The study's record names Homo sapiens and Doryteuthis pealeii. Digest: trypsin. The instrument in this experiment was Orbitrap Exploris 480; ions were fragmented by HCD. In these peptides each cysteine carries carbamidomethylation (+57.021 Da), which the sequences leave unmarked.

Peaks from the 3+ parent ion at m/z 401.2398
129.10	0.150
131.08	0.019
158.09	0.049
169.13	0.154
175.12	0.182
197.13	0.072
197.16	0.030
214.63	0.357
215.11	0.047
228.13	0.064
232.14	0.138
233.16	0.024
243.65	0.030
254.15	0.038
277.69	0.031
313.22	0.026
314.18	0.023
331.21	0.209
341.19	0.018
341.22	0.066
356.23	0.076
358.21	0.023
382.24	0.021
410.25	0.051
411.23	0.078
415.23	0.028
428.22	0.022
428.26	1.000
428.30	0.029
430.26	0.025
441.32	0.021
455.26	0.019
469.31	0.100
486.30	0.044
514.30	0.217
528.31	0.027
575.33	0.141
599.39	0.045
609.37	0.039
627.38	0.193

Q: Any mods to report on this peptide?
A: The answer is no.

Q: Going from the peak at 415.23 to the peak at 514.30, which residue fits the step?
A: Peak-to-peak difference 99.07; matches valine (V), residue mass 99.07.

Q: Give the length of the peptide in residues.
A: Residue count: 12.

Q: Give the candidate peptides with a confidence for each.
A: SAKAGVIFPVGR, probability 99%

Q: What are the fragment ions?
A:
131.08,a2
158.09,y1-NH3
169.13,PV-CO internal
175.12,y1
197.13,PV internal
214.63,y4++
215.11,y2-NH3
228.13,AGV internal
232.14,y2
254.15,PVG internal
314.18,y3-NH3
331.21,y3
341.22,AGVI internal
356.23,KAGV internal
358.21,b4
410.25,y4-H2O
411.23,y4-NH3
415.23,b5
428.26,y4
486.30,a6
514.30,b6
575.33,y5
599.39,a7
609.37,b7-H2O
627.38,b7

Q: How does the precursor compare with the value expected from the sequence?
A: Against the calculated m/z of 401.2399, the error is -0.3 ppm.

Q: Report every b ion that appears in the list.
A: b4, b5, b6 and b7.

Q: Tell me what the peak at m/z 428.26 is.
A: At m/z 428.26: y4, corresponding to the last 4 residues (PVGR), charge 1+.